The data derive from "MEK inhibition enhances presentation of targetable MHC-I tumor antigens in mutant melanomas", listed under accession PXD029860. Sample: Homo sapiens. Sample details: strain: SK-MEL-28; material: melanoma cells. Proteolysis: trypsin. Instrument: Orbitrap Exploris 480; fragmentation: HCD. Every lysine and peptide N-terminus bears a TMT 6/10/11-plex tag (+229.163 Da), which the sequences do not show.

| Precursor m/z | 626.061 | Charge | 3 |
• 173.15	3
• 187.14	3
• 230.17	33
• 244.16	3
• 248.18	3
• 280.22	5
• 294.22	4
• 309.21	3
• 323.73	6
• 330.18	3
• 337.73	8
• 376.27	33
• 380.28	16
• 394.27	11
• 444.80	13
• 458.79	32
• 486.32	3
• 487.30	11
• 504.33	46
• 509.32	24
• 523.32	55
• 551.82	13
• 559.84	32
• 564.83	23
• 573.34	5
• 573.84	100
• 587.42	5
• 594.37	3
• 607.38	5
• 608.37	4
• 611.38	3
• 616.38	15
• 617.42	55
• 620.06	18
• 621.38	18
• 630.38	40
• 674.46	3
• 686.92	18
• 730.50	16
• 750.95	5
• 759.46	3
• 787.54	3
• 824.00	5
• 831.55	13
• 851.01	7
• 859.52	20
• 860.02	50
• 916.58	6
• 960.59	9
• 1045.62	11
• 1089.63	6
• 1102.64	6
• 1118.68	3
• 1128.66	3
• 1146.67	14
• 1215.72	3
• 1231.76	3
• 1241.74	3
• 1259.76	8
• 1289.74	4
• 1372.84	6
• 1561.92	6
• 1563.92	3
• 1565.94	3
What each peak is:
| m/z | ion |
|---|---|
| 376.27 | y1 +K |
| 504.33 | y2 +Q |
| 617.42 | y3 +I |
| 309.21 | y3 2+ |
| 730.50 | y4 +I |
| 831.55 | y5 +T |
| 960.59 | y6 +E |
| 1089.63 | y7 +E |
| 1289.74 | y9 +SL |
| 587.42 | b1 +K |
| 294.22 | b1 2+ |
| 674.46 | b2 +S |
| 337.73 | b2 2+ |
| 787.54 | b3 +L |
| 394.27 | b3 2+ |
| 916.58 | b4 +E |
| 458.79 | b4 2+ |
| 1045.62 | b5 +E |
| 523.32 | b5 2+ |
| 1146.67 | b6 +T |
| 573.84 | b6 2+ |
| 1259.76 | b7 +I |
| 630.38 | b7 2+ |
| 1372.84 | b8 +I |
| 686.92 | b8 2+ |
| 750.95 | b9 2+ +Q |
| 486.32 | y2-H2O |
| 487.30 | y2-NH3 |
| 244.16 | y2-NH3 2+ |
| 1128.66 | b6-H2O |
| 564.83 | b6-H2O 2+ |
| 1241.74 | b7-H2O |
| 621.38 | b7-H2O 2+ |
| 1118.68 | a6 |
| 1231.76 | a7 |
| 620.06 | precursor-H2O 3+ |
| 230.17 | intact tag |
Possible identities:
- KSLEETIIQK 99%
Molecular formula: C76[13C]12H153N16[15N]3O24 | Calculated mass: 1875.1649 Da | Cleavages seen: 9 of 9 | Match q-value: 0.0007 | Protein: Golgi-specific brefeldin A-resistance guanine nucleotide exchange factor 1 (GBF1, Q92538) | Residues: 945-954 | Taxon: Homo sapiens | Observed mass: 1875.161 Da